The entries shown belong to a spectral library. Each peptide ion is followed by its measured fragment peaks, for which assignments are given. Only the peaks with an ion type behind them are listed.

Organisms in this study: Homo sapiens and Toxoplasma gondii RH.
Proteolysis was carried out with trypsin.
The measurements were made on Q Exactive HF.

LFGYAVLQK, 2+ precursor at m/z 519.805
120.0812 11 Imm-F
129.1026 6 y1-H2O
136.0760 5 Imm-Y
147.1131 4 y1
233.1653 15 a2
261.1575 11 b2
388.2562 9 y3
487.3229 5 y4
558.3608 11 y5
778.4486 100 y7
925.5177 39 y8
Confidence in the match: high

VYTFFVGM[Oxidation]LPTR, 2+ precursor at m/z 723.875
120.0812 9 Imm-F
136.0760 9 Imm-Y
175.1194 8 y1
245.1292 5 b2-H2O
263.1392 10 b2
364.1876 10 b3
373.2205 8 y3
486.3029 5 y4
626.3647 39 y6-CH4SO
633.3379 6 y5
690.3635 72 y6
789.4286 66 y7
872.5021 73 y8-CH4SO
936.4971 100 y8
1019.5653 53 y9-CH4SO
1083.5613 66 y9
1120.6132 99 y10-CH4SO
1184.6271 73 y10
Confidence in the match: high

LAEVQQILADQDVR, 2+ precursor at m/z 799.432
157.1338 2 a2
175.1194 6 y1
185.1288 6 b2
274.1877 16 y2
314.1718 14 b3
356.1922 4 int VQQ
370.2096 2 int QQI
385.2467 4 a4
413.2411 4 b4
500.2518 2 y4-NH3
517.2734 21 y4
541.2974 5 b5
584.3084 6 y10-H2O(2+)
632.3005 13 y5
669.3547 8 b6
703.3378 43 y6
816.4225 94 y7
929.5059 68 y8
1057.5667 88 y9
1168.6040 34 y10-NH3
1185.6250 100 y10
Confidence in the match: high

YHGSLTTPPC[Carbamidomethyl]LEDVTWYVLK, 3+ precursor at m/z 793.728
110.0719 5 Imm-H
129.1028 10 y1-H2O
130.0868 5 y1-NH3
133.0438 3 Imm-C(cam)
136.0763 11 Imm-Y
147.1133 10 y1
159.0913 6 Imm-W
260.1980 11 y2
301.1286 9 b2
358.1547 5 b3
359.2652 6 y3
522.3311 14 y4
530.2760 8 a5
540.2582 8 b5-H2O
558.2714 21 b5
597.2739 20 int PPC[Carbamidomethyl]LE
641.3134 15 b6-H2O
708.4077 14 y5
712.3005 27 int PPC[Carbamidomethyl]LED
732.3639 17 a7
742.3552 100 b7-H2O
760.3589 89 b7
761.8762 20 y12(2+)
801.4067 26 y13-H2O(2+)
809.4409 73 y6
810.4052 36 y13(2+)
852.4280 19 y14-NH3(2+)
1023.5484 56 y8
1134.5743 36 y9-H2O
1152.6007 50 y9
Confidence in the match: high

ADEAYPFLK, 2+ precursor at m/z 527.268
102.0556 1 Imm-E
120.0811 15 Imm-F
130.0865 4 y1-NH3
136.0758 8 Imm-Y
147.1131 8 y1
159.0769 4 a2
187.0722 7 b2
260.1971 11 y2
298.1038 3 b3-H2O
316.1146 9 b3
358.2119 17 int PFL
361.1984 39 y6-NH3(2+)
387.1531 3 b4
407.2652 8 y3
408.1912 6 int YPF
504.3181 100 y4
667.3762 35 y5
738.4193 24 y6
867.4586 23 y7
Confidence in the match: high